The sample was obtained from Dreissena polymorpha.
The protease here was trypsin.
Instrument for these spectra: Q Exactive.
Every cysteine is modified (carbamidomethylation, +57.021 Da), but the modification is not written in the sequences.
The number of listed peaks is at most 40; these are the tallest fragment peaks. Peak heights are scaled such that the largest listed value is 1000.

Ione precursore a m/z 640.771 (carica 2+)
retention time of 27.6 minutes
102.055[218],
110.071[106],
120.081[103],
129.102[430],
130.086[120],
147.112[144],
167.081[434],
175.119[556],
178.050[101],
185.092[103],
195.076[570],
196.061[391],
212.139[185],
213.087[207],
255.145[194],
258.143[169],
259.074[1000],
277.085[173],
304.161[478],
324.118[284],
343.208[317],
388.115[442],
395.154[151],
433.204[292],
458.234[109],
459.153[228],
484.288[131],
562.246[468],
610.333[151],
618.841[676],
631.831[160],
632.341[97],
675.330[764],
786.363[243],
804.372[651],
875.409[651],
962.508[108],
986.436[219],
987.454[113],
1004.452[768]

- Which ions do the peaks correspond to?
  175.119 y1 +R; 304.161 y2 +E; 433.204 y3 +E; 562.246 y4 +E; 675.330 y5 +L; 804.372 y6 +E; 875.409 y7 +A; 1004.452 y8 +E; 277.085 b2 +EM[+15.9949]; 786.363 y6-H2O; 986.436 y8-H2O; 213.087 b2-CH4SO; 259.074 b2-H2O; 388.115 b3-H2O; 459.153 b4-H2O; 102.055 a1

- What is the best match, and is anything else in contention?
  1. EM[+15.9949]EAELEEER, probability 99%

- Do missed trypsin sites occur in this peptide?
  Missed cleavages: none.